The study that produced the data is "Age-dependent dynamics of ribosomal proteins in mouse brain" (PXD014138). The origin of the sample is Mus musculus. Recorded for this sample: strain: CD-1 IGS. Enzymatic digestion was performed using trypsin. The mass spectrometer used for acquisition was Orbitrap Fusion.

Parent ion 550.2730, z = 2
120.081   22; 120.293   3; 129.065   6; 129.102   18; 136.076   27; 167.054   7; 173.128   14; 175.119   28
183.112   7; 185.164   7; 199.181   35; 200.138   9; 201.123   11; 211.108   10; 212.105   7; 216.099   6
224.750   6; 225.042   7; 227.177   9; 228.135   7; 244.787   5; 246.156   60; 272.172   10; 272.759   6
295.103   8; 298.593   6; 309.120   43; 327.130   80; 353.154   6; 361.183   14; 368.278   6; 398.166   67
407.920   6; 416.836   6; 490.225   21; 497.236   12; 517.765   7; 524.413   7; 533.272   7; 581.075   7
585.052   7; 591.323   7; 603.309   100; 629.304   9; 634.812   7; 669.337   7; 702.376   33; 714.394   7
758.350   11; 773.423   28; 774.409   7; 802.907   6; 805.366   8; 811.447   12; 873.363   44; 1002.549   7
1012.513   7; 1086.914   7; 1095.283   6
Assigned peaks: 603.309 -> y5 | 327.130 -> b3 | 398.166 -> b4 | 246.156 -> y2 | 309.120 -> b3-H2O | 702.376 -> y6 | 175.119 -> y1 | 490.225 -> y4 | 361.183 -> y3 | 497.236 -> b5 | 216.099 -> SQ internal
Peptide matches: {"(pyro)-QSQAVIEDAR": "99%"}
Mods: cyclisation to pyroglutamate on the N-terminus
Matched intensity: 49%
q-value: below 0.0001
Source protein: Ras GTPase-activating-like protein IQGAP2 (Iqgap2, Q3UQ44)
Position in protein: 1355-1364
Neutral mass: 1098.531 Da